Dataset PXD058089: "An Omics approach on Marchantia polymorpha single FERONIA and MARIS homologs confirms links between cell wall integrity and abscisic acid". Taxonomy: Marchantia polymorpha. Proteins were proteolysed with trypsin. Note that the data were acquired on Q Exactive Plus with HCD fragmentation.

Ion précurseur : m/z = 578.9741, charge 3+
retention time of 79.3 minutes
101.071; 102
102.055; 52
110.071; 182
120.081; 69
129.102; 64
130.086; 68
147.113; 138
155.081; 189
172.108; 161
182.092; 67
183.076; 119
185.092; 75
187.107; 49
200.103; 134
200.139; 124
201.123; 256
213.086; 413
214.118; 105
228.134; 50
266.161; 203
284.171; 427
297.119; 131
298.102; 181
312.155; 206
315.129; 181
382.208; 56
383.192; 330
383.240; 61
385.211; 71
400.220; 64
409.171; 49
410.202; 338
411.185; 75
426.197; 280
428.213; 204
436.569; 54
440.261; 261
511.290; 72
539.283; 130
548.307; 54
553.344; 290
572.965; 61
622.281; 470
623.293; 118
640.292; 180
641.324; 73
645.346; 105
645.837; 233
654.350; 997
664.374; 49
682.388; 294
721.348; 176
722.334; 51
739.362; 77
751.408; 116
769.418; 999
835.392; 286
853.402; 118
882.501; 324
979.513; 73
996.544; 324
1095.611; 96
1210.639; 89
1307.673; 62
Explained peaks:
147.11	y1
284.17	y2
383.24	y3
440.26	y4
553.34	y5
682.39	y6
769.42	y7
385.21	y7(2+)
882.50	y8
996.54	y9
1095.61	y10
548.31	y10(2+)
1210.64	y11
654.35	y12(2+)
200.10	b2
315.13	b3
428.21	b4
640.29	b6
739.36	b7
853.40	b8
129.10	y1-H2O
130.09	y1-NH3
266.16	y2-H2O
664.37	y6-H2O
751.41	y7-H2O
979.51	y9-NH3
645.35	y12-H2O(2+)
645.84	y12-NH3(2+)
182.09	b2-H2O
183.08	b2-NH3
297.12	b3-H2O
298.10	b3-NH3
410.20	b4-H2O
411.19	b4-NH3
622.28	b6-H2O
721.35	b7-H2O
722.33	b7-NH3
835.39	b8-H2O
101.07	a1
172.11	a2
400.22	a4
572.97	precursor-H2O(3+)
185.09	int. PD-CO
200.14	int. NL-CO
201.12	int. LS
213.09	int. PD
214.12	int. VN
228.13	int. NL
312.16	int. PDV
426.20	int. PDVN
539.28	int. PDVNL
102.06	imm E
110.07	imm H
Plausible peptides:
#1 QADIPDVNLSELGVHK (0.99)
Modified residues: none | Theoretical neutral mass: 1733.8948 Da | Mass error: +3.3 ppm | Bond coverage: 14 of 15 | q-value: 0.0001 | Protein: Phosphoglucomutase 1, chloroplastic (PGM1, A0A2R6W0K6) | Taxon: Marchantia polymorpha | Observed mass: 1733.900 Da | Residues the ladder does not order: Q1-A2